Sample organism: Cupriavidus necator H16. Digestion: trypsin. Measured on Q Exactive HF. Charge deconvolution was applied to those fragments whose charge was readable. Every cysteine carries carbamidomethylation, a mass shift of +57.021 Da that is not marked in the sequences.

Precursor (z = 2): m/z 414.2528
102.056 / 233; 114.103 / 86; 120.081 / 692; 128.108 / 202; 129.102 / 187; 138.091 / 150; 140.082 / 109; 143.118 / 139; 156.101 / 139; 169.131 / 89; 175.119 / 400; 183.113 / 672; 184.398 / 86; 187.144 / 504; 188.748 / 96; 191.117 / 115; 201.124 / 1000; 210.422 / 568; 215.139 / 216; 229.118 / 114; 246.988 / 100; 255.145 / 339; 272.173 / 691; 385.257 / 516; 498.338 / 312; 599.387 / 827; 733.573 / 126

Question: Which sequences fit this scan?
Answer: EVTLLPR
Estimated confidence: high, 98%

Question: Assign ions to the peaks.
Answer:
102.056,a1
175.119,y1
187.144,TL-28 internal
201.124,a2
215.139,TL internal
229.118,b2
255.145,y2-17
272.173,y2
385.257,y3
498.338,y4
599.387,y5

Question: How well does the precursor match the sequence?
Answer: The expected m/z is 414.2529, making the error -0.2 ppm.

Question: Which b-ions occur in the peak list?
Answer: b2.

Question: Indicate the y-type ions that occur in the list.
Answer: y1, y2, y3, y4 and y5.